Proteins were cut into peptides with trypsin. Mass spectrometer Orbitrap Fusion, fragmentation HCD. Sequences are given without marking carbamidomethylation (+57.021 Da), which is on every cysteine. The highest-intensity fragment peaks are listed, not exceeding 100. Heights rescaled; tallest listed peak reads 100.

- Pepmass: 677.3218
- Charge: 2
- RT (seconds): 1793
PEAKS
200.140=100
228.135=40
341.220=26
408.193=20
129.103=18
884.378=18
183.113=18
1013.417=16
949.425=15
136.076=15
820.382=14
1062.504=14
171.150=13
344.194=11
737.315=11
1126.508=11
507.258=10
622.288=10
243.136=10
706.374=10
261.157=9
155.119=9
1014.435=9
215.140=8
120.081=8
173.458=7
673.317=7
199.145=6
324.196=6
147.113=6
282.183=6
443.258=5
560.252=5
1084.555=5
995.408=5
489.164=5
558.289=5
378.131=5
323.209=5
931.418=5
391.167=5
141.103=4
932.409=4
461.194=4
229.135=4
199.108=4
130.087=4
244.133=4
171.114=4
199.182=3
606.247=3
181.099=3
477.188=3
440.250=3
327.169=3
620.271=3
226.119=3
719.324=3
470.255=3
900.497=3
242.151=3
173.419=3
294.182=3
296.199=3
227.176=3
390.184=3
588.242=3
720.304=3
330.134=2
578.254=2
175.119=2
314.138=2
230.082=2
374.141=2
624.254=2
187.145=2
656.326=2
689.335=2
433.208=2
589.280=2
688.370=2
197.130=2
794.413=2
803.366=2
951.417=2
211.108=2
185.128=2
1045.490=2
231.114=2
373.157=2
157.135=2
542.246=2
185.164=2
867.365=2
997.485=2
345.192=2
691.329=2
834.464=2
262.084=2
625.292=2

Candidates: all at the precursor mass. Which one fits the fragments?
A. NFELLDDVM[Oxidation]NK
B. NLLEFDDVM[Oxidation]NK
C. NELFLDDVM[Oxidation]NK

NLLEFDDVM[Oxidation]NK, listed as B. The b and y ion matches total 7 for A, 12 for B and 7 for C.

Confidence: 0.99
Marked peaks:
120.081 immonium F
129.103 y_1-H2O
130.087 y_1-NH3
147.113 y_1
199.182 internal LL-CO
200.140 a_2
211.108 b_2-NH3
215.140 internal LE-CO
227.176 internal LL
228.135 b_2
243.136 internal LE
244.133 y_2-NH3
261.157 y_2
262.084 internal M[Oxidation]N
323.209 b_3-H2O
324.196 b_3-NH3
341.220 b_3
344.194 y_3-CH4SO
378.131 internal FDD
390.184 y_3-H2O
391.167 y_3-NH3
408.193 y_3
470.255 b_4
507.258 y_4
558.289 y_5-CH4SO
622.288 y_5
673.317 y_6-CH4SO
737.315 y_6
820.382 y_7-CH4SO
867.365 y_7-NH3
884.378 y_7
949.425 y_8-CH4SO
995.408 y_8-H2O
1013.417 y_8
1126.508 y_9